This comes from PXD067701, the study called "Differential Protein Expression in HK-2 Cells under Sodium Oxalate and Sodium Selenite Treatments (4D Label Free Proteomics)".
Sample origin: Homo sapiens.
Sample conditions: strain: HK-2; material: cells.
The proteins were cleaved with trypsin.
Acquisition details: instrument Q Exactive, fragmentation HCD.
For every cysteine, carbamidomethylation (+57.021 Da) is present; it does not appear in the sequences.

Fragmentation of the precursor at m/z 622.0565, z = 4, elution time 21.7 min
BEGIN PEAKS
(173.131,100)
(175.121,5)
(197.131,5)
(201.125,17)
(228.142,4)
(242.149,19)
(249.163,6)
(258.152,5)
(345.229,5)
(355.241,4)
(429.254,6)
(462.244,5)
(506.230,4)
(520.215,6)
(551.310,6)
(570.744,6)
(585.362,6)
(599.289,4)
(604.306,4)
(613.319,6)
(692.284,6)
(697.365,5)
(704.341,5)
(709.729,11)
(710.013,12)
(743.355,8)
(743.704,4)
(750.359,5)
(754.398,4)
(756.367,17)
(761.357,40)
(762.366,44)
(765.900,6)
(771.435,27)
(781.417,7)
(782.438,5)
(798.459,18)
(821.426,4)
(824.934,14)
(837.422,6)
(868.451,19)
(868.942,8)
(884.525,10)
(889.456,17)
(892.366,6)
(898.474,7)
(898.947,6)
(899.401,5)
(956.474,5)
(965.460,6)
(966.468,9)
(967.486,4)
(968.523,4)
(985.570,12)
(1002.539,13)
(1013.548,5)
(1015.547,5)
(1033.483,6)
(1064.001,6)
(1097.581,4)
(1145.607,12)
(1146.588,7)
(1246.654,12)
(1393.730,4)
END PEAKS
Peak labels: y4 (429.254), y5 (585.362), y6 (771.435), y7 (884.525), y8 (985.570), y9 (1145.607), y10 (1246.654), y11 (1393.730), y11++ (697.365), y12++ (765.900), y17++ (1064.001), y18+++ (743.355), y19+++ (762.366), b2 (201.125), b3 (258.152), b19+++ (761.357), y6-NH3 (754.398), y8-NH3 (968.523), y13-NH3++ (821.426), y14-H2O++ (889.456), a2 (173.131)
Putative IDs:
#1 SLGTSEDHQHFTCTIWRPQGK 0.99
Chemical formula: C107H161N33O34S
Calculated mass: 2484.1604 Da
Mass error: +14.7 ppm
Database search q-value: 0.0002
Taxon: Homo sapiens
Neutral mass: 2484.197 Da
Peptide ends: one end was not made by the enzyme